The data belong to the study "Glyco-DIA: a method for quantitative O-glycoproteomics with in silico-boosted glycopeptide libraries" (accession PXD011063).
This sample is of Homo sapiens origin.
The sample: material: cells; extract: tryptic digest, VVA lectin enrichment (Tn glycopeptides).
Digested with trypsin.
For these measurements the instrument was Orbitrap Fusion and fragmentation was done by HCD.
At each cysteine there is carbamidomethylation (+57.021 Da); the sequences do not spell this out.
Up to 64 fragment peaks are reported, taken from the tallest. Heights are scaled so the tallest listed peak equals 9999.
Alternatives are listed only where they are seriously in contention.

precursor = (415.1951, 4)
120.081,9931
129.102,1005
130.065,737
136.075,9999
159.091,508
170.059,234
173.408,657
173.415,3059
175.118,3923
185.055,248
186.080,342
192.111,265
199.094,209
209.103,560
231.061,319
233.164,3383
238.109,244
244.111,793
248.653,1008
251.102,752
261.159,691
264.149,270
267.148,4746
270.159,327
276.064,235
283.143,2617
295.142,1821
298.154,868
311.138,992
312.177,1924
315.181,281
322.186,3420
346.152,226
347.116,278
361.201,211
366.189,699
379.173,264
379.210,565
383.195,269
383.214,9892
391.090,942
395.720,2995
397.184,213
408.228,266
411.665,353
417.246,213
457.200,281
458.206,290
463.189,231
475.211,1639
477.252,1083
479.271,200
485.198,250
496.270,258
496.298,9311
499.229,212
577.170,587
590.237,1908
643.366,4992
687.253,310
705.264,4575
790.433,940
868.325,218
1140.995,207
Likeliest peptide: KWCDDYFFIAHR
P(correct): 0.99
Elemental formula: C78H104N20O19S; Calculated mass: 1656.7507 Da; Share of listed intensity explained: 88%; Bond coverage: 10 of 11; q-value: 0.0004; Protein match: Oxygen-dependent coproporphyrinogen-III oxidase, mitochondrial (CPOX, P36551); Species: Homo sapiens; Measured neutral mass: 1656.751 Da
Peak annotations:
ion	m/z
y1	175.118
y2	312.177
y3	383.214
y3++	192.111
y4	496.298
y4++	248.653
y5	643.366
y5++	322.186
y6	790.433
y6++	395.720
y6+++	264.149
y7++	477.252
b2	315.181
b3	475.211
b3++	238.109
b4	590.237
b5	705.264
b6	868.325
y3-NH3	366.189
y4-NH3	479.271
b2-NH3	298.154
b3-H2O	457.200
b5-H2O	687.253
int(AH)	209.103
int(DD)	231.061
int(FI-CO)	233.164
int(FI)	261.159
int(FF-CO)	267.148
int(CD)	276.064
int(YF-CO)	283.143
int(FF)	295.142
int(YF)	311.138
int(WC)	347.116
int(CDD)	391.090
int(FFI)	408.228
int(YFF)	458.206
int(WCDD)	577.170
imm. F	120.081
imm. Y	136.075
imm. W	159.091